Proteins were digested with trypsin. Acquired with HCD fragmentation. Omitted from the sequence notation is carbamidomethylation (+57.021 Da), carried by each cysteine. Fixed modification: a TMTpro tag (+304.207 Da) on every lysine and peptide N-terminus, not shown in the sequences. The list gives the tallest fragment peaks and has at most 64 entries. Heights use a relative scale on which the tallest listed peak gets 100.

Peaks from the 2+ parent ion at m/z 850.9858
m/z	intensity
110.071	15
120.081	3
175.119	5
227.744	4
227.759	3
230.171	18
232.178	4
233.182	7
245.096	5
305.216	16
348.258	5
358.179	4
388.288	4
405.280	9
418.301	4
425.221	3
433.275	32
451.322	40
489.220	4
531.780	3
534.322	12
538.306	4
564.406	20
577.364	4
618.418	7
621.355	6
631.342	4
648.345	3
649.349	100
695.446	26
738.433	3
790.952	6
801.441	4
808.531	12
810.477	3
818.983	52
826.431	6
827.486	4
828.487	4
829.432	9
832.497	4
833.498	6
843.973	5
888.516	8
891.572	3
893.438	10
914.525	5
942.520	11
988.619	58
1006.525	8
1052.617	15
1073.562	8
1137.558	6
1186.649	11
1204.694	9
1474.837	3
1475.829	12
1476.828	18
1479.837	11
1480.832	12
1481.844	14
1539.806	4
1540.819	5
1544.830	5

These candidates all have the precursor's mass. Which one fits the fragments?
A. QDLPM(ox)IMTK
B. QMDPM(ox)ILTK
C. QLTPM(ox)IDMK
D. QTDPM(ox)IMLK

QTDPM(ox)IMLK, choice D. b and y ion matches: 2 for A, 2 for B, 3 for C and 11 for D.

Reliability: 0.99
Identified fragments: 245.096 [internal PM(ox)], 305.216 [cleaved tag], 358.179 [internal PM(ox)I], 405.280 [a1+], 433.275 [b1+], 451.322 [y1+], 489.220 [internal PM(ox)IM], 534.322 [b2+], 564.406 [y2+], 621.355 [a3+], 631.342 [b3-H2O+], 649.349 [b3+], 695.446 [y3+], 808.531 [y4+], 818.983 [parent-CH4SO++], 891.572 [y5-CH4SO+], 893.438 [b5+], 942.520 [b6-CH4SO+], 988.619 [y6-CH4SO+], 1006.525 [b6+], 1052.617 [y6+], 1073.562 [b7-CH4SO+], 1137.558 [b7+], 1186.649 [b8-CH4SO+], 1204.694 [y8-CH4SO+]